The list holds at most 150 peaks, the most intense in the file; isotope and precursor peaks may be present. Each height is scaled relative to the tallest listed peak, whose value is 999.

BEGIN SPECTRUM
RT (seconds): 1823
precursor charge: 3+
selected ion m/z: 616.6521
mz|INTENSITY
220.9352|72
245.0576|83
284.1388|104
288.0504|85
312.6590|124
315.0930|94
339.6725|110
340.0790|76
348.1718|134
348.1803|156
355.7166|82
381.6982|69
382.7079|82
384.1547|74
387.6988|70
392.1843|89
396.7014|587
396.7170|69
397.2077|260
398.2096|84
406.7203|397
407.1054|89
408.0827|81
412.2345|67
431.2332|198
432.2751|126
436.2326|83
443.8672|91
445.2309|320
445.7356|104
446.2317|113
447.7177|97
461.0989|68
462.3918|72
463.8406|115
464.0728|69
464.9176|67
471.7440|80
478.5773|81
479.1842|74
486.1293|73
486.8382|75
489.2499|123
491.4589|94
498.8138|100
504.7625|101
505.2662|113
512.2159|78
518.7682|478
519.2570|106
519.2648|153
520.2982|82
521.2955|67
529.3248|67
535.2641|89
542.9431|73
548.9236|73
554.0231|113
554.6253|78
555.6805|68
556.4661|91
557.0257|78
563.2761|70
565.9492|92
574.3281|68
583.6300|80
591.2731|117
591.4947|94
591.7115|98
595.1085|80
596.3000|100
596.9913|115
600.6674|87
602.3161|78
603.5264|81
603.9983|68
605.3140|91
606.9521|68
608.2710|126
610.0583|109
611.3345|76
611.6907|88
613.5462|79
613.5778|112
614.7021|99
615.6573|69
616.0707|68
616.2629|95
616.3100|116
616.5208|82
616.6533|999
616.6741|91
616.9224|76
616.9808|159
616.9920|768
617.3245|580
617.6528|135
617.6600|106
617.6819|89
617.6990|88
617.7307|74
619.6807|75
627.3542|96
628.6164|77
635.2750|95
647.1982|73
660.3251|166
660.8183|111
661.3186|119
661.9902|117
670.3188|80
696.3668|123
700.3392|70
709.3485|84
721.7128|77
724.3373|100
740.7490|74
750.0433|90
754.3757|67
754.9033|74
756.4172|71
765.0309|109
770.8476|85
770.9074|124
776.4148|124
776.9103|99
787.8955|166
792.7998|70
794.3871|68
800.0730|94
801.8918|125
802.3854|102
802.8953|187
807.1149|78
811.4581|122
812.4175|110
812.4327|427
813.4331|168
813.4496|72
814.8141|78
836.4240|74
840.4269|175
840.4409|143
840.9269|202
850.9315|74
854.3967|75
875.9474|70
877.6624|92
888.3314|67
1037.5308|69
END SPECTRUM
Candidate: PAEGRSPPPFPGEPWKV (0.90)
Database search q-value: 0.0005
Protein: Heat shock protein beta-8 (Hspb8, Q9JK92)
Residues whose order the peaks leave open: E3-P7, P11-E13, P14-W15, K16-V17
Fragment assignments:
- y7, 812.43
- y7++, 406.72
- y15++, 840.43
- y16++, 875.95
- b7++, 348.18
- b8++, 396.70
- b9++, 445.23
- b10++, 518.77
- b13++, 660.33
- b15++, 801.89
- y8-NH3++, 471.74
- b8-H2O++, 387.70
- b14-NH3++, 700.34
- precursor+++, 616.65
- int. PWK, 412.23
- b9++ isotope, 445.74
- b10++ isotope, 519.26
- y7 isotope, 813.43
- y15++ isotope, 840.93

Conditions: Sample: Mus musculus. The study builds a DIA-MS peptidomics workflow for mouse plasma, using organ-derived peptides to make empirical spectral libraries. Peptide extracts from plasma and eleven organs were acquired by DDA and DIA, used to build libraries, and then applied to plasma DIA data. Experimental condition: material: muscle; extract: endogenous peptide extract. A protease was not used on the sample before the peptides were measured. For these measurements the instrument was timsTOF HT.